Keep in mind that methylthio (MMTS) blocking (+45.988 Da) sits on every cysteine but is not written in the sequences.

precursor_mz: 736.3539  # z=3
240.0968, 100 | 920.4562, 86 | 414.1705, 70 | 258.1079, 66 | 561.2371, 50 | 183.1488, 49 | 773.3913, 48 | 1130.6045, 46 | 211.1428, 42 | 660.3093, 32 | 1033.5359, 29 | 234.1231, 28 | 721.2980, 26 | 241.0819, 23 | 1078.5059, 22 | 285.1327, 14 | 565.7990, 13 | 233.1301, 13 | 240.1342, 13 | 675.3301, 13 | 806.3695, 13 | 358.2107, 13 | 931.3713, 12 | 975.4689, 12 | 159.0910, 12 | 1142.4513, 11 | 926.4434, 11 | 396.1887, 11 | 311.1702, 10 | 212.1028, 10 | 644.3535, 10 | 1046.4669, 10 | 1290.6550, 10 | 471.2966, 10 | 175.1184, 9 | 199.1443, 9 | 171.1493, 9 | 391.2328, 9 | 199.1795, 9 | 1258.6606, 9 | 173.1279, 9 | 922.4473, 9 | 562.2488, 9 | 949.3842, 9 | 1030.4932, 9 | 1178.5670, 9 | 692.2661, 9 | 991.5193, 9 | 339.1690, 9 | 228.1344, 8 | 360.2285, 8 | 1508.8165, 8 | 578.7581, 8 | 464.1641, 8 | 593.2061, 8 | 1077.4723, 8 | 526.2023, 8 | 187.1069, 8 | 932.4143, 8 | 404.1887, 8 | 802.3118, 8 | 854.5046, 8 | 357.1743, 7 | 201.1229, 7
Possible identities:
  EQVGCKEEKPLFLVFHGGSG [0.90]
Mods: only the fixed ones | Theoretical neutral mass: 2206.0551 Da | Species: Saccharomyces cerevisiae | Observed mass: 2206.040 Da | Peptide ends: one end was not made by the enzyme | Order not fixed by the main ion series: E1-Q2, G4-E8, H16-G20
Fragment matches:
int(PL-CO): 183.1488
int(PL): 211.1428
int(QV): 228.1344
b2-H2O: 240.0968
b2-NH3: 241.0819
b2: 258.1079
int(FH): 285.1327
b3-H2O: 339.1690
b3: 357.1743
int(PLF): 358.2107
int(FLV): 360.2285
b4-H2O: 396.1887
y5: 414.1705
int(PLFL): 471.2966
y6: 561.2371
y11 2+: 565.7990
b10-H2O 2+: 578.7581
y7: 660.3093
y8: 773.3913
b7-H2O: 802.3118
y9: 920.4562
b8-H2O: 931.3713
b8: 949.3842
y18 2+: 975.4689
y19-H2O 2+: 1030.4932
y10: 1033.5359
b9: 1077.4723
y11: 1130.6045

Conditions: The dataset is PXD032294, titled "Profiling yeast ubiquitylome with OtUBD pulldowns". The sample originates from Saccharomyces cerevisiae. Recorded for this sample: material: whole cell lysate, affinity pulldown eluate; medium: YPD; time: mid-exponential phase. Digested with trypsin. MS instrument: Q Exactive.